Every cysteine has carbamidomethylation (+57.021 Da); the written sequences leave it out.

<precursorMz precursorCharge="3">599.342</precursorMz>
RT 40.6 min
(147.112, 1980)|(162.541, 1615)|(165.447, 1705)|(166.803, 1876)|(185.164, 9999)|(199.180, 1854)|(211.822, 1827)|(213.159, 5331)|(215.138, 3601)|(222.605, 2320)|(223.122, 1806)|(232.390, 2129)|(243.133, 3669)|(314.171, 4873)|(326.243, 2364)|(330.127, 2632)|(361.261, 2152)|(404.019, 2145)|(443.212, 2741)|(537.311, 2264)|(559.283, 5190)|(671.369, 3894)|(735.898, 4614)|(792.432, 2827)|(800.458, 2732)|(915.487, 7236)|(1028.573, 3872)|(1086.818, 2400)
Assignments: 147.11 -> y1 +K, 559.28 -> y5, 800.46 -> y7 +LK, 915.49 -> y8 +D, 1028.57 -> y9 +L, 671.37 -> y12^2 +AEI, 735.90 -> y13^2 +E, 792.43 -> y14^2 +L, 213.16 -> b2 +VL, 326.24 -> b3 +L, 185.16 -> a2, 215.14 -> internal-LE-28, 243.13 -> internal-LE, 314.17 -> internal-LEA, 330.13 -> internal-EAE, 443.21 -> internal-LEAE
Candidate sequences: {"VLLEAEILDLKSNPNK": 0.99}
PTMs: none
Formula: C80H138N20O26
Theoretical neutral mass: 1795.0091 Da
Intensity explained: 74%
Backbone bonds with an ion: 8 of 15
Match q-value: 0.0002
Protein: Translation initiation factor IF-2 (infB, A5FJF9)
Species: Flavobacterium johnsoniae
Measured neutral mass: 1795.004 Da
Residues the ladder does not order: V1-L2, A5-I7, L10-K11, S12-N15

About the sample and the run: Sampled organism(s): Flavobacterium johnsoniae UW101. Experimental condition: strain: UW101; extract: SDS-PAGE gel bands, trypsin digest. Peptides were produced with trypsin as the protease. Instrument of acquisition: Orbitrap Fusion Lumos.